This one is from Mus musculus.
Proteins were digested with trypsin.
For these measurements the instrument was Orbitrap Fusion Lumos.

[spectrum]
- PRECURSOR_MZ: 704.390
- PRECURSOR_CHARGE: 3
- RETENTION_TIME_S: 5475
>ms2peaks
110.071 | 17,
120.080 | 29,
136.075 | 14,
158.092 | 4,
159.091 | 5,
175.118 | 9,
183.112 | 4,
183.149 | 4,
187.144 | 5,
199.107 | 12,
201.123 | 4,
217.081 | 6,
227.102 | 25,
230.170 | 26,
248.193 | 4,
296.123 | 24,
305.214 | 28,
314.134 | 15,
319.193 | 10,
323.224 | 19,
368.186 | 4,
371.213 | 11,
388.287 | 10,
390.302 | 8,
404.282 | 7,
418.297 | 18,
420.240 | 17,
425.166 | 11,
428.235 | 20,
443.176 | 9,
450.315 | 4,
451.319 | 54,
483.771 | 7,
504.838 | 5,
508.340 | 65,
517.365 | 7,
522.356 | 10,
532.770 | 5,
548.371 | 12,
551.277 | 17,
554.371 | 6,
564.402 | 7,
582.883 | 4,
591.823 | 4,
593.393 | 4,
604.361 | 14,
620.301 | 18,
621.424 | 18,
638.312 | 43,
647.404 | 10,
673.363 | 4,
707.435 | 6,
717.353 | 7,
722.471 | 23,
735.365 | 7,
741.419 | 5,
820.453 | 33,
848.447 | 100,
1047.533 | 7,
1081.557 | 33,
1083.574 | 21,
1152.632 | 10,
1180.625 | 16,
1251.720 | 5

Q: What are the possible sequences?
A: {"[TMTpro]-DMSPLPESEVTLGK[TMTpro]": "99%"}

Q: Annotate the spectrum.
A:
- int PES-H2O, 296.123
- whole tag, 305.214
- int PES, 314.134
- b(1), 420.240
- int PESE, 443.176
- y(1), 451.319
- y(2), 508.340
- b(2), 551.277
- b(3)-H2O, 620.301
- y(3), 621.424
- b(3), 638.312
- b(4)-H2O, 717.353
- y(4), 722.471
- b(4), 735.365
- a(5), 820.453
- b(5), 848.447

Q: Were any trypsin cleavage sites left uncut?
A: Missed sites: 0.

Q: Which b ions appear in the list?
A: b1, b2, b3, b4 and b5.

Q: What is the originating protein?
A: Microtubule-associated protein 4 (Map4, P27546), residues 473 to 486.

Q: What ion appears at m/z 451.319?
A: Peak at m/z 451.319, assigned y(1): the last residue (K), charge 1+.